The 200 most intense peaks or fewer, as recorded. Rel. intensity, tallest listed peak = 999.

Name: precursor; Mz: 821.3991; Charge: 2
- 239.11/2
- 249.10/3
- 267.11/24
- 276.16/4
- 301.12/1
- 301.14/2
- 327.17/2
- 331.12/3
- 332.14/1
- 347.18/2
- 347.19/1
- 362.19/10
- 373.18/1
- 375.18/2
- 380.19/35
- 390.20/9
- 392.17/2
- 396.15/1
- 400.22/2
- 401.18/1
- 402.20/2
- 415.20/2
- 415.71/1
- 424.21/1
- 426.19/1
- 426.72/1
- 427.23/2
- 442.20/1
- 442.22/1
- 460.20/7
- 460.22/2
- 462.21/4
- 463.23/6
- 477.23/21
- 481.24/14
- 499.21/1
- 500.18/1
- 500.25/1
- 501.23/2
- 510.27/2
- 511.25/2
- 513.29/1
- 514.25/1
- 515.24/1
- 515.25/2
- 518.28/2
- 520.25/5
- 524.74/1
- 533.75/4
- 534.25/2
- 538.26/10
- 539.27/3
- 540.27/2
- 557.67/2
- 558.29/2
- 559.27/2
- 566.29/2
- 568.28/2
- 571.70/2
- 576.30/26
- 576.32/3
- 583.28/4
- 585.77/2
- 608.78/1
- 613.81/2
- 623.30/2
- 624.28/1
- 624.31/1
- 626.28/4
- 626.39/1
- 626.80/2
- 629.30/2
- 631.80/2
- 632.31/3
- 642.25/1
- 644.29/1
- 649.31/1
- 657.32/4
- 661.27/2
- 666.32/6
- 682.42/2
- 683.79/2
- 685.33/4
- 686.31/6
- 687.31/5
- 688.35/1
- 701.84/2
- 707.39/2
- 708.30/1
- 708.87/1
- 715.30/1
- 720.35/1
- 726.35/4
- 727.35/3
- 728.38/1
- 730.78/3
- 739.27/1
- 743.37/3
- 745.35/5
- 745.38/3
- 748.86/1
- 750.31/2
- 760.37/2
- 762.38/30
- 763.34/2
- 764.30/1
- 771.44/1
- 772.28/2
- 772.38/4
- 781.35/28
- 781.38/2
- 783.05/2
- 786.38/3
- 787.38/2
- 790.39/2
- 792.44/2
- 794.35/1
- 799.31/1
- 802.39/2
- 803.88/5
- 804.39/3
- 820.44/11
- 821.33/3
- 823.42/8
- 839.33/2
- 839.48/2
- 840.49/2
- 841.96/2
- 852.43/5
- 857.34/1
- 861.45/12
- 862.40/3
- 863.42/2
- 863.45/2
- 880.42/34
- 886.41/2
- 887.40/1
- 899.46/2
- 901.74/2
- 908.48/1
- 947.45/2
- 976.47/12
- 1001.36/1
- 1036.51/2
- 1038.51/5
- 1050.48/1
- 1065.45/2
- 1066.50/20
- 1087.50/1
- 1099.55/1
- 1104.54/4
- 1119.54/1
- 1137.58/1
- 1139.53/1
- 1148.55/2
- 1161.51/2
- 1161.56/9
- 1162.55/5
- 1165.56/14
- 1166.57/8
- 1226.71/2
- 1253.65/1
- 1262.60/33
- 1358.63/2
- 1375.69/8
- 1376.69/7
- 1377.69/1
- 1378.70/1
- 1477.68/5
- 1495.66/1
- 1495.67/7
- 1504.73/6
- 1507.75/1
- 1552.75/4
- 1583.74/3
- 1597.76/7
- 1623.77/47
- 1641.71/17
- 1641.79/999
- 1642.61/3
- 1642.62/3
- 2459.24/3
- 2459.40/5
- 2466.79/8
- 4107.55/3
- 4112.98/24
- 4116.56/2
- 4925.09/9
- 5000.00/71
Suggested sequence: HEITGQDVWVSNEK
Match confidence: firm
Modifications: none
Monoisotopic mass: 1640.7794 Da
Error: +2.6 ppm
Intensity explained: 77%
Neutral mass: 1640.784 Da
Residues whose order the peaks leave open: none
Peak labels: {"239.11": "a2", "249.10": "b2-H2O", "267.11": "b2", "276.16": "y2", "301.12": "internal GQD", "331.12": "internal SNE", "362.19": "b3-H2O", "373.18": "y3-NH3", "380.19": "b3", "390.20": "y3", "401.18": "internal DVW", "460.20": "y4-NH3", "463.23": "b4-H2O", "477.23": "y4", "481.24": "b4", "510.27": "a5", "520.25": "b5-H2O", "533.75": "b9 2+", "534.25": "b9 2+ isotope", "538.26": "b5", "539.27": "b5 isotope", "558.29": "y5-H2O", "559.27": "y5-NH3", "576.30": "y5", "583.28": "b10 2+", "623.30": "y11-NH3 2+", "626.80": "b11 2+", "631.80": "y11 2+", "666.32": "b6", "688.35": "y12 2+", "745.35": "y6-NH3", "762.38": "y6", "763.34": "b7-H2O", "781.35": "b7", "852.43": "a8", "861.45": "y7", "862.40": "b8-H2O", "880.42": "b8", "976.47": "y8", "1038.51": "a9", "1066.50": "b9", "1087.50": "y9-NH3", "1104.54": "y9", "1137.58": "a10", "1161.56": "y10", "1165.56": "b10", "1166.57": "b10 isotope", "1262.60": "y11", "1375.69": "y12", "1376.69": "y12 isotope", "1377.69": "y12 2nd isotope", "1378.70": "y12 3rd isotope", "1477.68": "b13-H2O", "1495.67": "b13", "1504.73": "y13", "1641.79": "precursor"}

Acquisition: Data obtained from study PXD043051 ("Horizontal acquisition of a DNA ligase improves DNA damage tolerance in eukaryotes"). The sample under study is from Adineta vaga. The sample: material: whole animal soluble protein extract. Peptides were produced with trypsin as the protease. The experiment used timsTOF Pro as its mass spectrometer.